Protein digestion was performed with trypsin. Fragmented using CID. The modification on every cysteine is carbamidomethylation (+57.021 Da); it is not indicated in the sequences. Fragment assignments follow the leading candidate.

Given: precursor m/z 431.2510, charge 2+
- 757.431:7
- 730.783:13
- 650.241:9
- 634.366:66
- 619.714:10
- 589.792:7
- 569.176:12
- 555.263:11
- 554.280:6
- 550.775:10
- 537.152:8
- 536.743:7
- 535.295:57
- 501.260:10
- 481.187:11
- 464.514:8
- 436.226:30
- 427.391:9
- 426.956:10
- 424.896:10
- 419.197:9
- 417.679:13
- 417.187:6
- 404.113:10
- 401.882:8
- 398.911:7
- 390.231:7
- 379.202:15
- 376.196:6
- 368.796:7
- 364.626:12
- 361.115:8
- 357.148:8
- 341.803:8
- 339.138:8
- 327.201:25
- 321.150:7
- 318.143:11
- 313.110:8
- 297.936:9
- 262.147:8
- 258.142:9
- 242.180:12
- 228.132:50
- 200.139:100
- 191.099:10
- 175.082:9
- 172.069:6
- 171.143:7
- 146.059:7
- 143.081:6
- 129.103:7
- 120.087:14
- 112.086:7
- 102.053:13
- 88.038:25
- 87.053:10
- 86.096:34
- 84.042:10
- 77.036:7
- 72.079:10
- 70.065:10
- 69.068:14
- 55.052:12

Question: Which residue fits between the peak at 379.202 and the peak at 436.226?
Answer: Taking the difference yields 57.024, in agreement with glycine (G), residue mass 57.021.

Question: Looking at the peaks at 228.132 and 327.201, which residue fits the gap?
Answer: That is a gap of 99.069, so it matches valine (V) (residue mass 99.068).

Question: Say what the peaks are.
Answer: 379.202 [y3], 436.226 [y4], 535.295 [y5], 634.366 [y6], 228.132 [b2], 327.201 [b3], 419.197 [y4-NH3], 200.139 [a2], 72.079 [imm V], 86.096 [imm L/I], 112.086 [imm R-NH3]

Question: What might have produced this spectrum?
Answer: NIVVGFGR, probability 95%

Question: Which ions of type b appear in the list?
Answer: b2 and b3.

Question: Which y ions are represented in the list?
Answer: y3, y4, y5 and y6.

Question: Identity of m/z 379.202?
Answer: The peak at m/z 379.202 belongs to y3, i.e. the last 3 residues (FGR), charge 1+.